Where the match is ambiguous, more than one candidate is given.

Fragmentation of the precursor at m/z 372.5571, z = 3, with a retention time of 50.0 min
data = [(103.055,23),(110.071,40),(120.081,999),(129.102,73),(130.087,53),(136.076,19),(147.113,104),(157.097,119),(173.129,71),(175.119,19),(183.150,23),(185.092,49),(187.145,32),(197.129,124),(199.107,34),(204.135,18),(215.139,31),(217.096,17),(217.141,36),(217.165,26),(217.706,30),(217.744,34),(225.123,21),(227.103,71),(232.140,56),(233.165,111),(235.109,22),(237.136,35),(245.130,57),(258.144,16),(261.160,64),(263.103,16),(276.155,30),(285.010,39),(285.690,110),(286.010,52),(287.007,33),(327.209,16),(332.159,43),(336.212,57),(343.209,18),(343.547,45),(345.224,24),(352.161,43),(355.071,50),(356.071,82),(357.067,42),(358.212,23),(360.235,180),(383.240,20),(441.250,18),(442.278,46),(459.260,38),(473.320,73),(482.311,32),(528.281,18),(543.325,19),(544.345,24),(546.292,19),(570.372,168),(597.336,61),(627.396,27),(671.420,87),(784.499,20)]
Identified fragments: y1 = 147.113, y3 = 360.235, y4 = 473.320, y5 = 570.372, y5²⁺ = 285.690, y6 = 671.420, y6²⁺ = 336.212, y7 = 784.499, y9³⁺ = 343.547, b2 = 185.092, b3 = 332.159, b5 = 546.292, y1-H2O = 129.102, y1-NH3 = 130.087, y3-NH3 = 343.209, y6-H2O²⁺ = 327.209, b5-H2O = 528.281, a2 = 157.097, IT-CO internal = 187.145, IT-H2O internal = 197.129, TP internal = 199.107, IT internal = 215.139, FI-CO internal = 233.165, PF internal = 245.130, FI internal = 261.160, PFI internal = 358.212, PFIT internal = 459.260, F immonium = 120.081
Top candidate: SPFITPIGRK
Chance of being right: 99%
Modified residues: none | Chemical formula: C52H86N14O13 | Monoisotopic mass: 1114.6499 Da | Backbone bonds with an ion: 8 of 9 | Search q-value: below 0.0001 | Taxon: Mus musculus | Measured neutral mass: 1114.649 Da

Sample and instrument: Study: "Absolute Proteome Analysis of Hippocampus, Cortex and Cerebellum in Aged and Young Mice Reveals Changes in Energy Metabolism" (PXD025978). The sample material stems from Mus musculus. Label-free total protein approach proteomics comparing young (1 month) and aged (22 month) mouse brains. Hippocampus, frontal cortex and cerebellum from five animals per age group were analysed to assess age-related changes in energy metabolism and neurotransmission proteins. Conditions of this sample: strain: C57BL/10J; extract: SDS lysate, MED FASP LysC and trypsin digest. Proteolysis was carried out with trypsin. Acquisition details: instrument Q Exactive HF, fragmentation HCD.